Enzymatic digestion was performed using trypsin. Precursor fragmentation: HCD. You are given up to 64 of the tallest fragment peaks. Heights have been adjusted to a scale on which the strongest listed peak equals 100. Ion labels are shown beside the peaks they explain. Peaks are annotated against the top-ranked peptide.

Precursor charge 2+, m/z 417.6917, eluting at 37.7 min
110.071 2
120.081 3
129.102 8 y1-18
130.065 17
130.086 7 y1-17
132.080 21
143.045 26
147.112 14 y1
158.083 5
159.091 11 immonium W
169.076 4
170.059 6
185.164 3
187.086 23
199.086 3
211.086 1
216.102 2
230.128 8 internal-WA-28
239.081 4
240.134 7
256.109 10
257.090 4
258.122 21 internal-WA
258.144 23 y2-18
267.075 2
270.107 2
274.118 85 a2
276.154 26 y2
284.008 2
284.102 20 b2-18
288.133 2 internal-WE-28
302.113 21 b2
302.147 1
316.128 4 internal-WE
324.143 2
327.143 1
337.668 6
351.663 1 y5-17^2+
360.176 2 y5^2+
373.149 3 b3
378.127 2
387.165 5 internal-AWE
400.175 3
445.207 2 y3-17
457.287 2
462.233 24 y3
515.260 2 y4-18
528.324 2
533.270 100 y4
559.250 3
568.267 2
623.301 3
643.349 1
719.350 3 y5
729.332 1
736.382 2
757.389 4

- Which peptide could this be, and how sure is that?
  - DWAWEK (98%)

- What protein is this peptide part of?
  Vesicular inhibitory amino acid transporter (SLC32A1, Q9H598), residues 291 to 296.

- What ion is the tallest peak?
  Ion: y4. m/z: 533.270. Corresponds to the last 4 residues (AWEK), charge 1+.

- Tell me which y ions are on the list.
  y1, y2, y3, y4 and y5.

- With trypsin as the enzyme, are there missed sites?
  No missed sites.